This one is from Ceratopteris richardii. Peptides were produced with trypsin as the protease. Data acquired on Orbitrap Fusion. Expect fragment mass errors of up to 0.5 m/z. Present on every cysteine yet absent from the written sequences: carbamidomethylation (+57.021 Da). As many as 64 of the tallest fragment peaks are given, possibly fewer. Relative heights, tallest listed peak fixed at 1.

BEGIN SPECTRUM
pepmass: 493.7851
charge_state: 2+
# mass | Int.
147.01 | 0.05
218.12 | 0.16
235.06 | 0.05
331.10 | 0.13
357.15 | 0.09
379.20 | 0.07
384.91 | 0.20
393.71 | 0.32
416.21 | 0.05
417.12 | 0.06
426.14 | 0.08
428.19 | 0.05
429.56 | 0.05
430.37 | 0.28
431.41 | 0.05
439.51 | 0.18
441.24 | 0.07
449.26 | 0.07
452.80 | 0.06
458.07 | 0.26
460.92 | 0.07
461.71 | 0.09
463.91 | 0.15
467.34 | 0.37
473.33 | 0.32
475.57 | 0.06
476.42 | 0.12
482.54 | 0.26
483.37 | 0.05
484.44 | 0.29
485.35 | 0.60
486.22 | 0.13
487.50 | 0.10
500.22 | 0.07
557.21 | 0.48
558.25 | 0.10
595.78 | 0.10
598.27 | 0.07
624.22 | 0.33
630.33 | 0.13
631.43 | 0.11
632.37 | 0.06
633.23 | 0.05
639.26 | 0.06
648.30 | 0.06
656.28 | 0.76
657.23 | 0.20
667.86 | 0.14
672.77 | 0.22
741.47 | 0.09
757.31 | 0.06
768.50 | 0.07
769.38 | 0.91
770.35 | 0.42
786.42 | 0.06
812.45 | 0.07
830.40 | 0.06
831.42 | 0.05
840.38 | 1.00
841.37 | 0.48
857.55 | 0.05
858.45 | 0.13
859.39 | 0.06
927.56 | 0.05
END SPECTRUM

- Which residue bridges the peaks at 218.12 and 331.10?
  Between the peaks lies a gap of 112.98, matching leucine or isoleucine (L/I), for which the residue mass is 113.08.

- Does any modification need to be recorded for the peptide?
  None to report.

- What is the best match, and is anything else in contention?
  RAEAEVLAK (99%)

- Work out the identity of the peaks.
  147.01 y1
218.12 y2
331.10 y3
430.37 y4
630.33 y6
830.40 y8
357.15 b3
428.19 b4
557.21 b5
656.28 b6
769.38 b7
840.38 b8
639.26 b6-NH3
431.41 y4 M+1
558.25 b5 M+1
657.23 b6 M+1
770.35 b7 M+1
841.37 b8 M+1